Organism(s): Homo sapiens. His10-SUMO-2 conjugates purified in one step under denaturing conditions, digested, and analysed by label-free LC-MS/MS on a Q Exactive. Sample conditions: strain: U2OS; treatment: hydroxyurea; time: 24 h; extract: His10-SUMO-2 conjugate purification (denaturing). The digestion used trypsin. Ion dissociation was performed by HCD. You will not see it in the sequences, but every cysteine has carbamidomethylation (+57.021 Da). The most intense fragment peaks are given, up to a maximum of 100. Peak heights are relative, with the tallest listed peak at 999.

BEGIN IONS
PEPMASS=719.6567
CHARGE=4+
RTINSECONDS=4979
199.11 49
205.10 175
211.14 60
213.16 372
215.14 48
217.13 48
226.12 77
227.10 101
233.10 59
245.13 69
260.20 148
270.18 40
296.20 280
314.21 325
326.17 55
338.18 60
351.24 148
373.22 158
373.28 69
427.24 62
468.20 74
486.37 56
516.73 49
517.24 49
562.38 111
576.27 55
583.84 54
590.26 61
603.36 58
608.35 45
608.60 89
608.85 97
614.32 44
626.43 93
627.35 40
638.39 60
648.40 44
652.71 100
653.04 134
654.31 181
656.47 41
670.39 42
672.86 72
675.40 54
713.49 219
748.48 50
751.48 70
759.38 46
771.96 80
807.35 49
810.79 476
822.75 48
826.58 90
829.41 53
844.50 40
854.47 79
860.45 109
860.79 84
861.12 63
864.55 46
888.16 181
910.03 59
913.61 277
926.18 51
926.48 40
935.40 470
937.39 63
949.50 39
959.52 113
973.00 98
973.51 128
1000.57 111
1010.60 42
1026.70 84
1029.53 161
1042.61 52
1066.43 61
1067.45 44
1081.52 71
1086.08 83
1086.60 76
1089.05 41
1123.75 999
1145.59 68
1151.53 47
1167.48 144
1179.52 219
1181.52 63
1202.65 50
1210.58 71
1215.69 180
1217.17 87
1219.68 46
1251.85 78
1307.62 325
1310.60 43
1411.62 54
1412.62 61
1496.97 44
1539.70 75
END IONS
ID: VLTMPETCRYQPFKPLSIGGIIILK as its M+1 isotope - 90%
Modifications: only the fixed ones
Organism: Homo sapiens
Measured neutral mass: 2874.598 Da (M+1 peak)
Stretches of unproven order: V1-L2, P5-C8, R9-Q11, P12-F13, L24-K25
Marked peaks: y11 = 1123.75 | y21(3+) = 810.79 | b2 = 213.16 | b3 = 314.21 | b3-H2O = 296.20 | y9 = 913.61 | y7 = 713.49 | y23(3+) = 888.16 | y21(2+) = 1215.69 | internal TM-CO = 205.10 | internal PFK = 373.22 | y2 = 260.20 | b16-NH3(2+) M+1 = 973.51 | y11(2+) = 562.38 | internal PE = 227.10 | b16-NH3(2+) = 973.00 | y12(2+) = 626.43 | y8 = 826.58 | y10 = 1026.70 | y22(3+) = 854.47 | y12 = 1251.85 | internal QP = 226.12 | internal PF = 245.13 | y3 = 373.28 | b4-H2O = 427.24 | internal PL = 211.14 | internal TM = 233.10 | y4 = 486.37 | y14(2+) = 748.48 | internal PE-CO = 199.11 | internal PF-CO = 217.13 | internal LT = 215.14 | b20(3+) = 759.38 | y17(3+) = 648.40 | internal PFKPLS = 670.39 | y6 = 656.47
Probably co-isolated: TVHYLPILFIDQLSNRVK (3+, m/z 719.41): b3 = 338.18 | y5 = 603.36 | y7 = 844.50 | y10 = 1219.68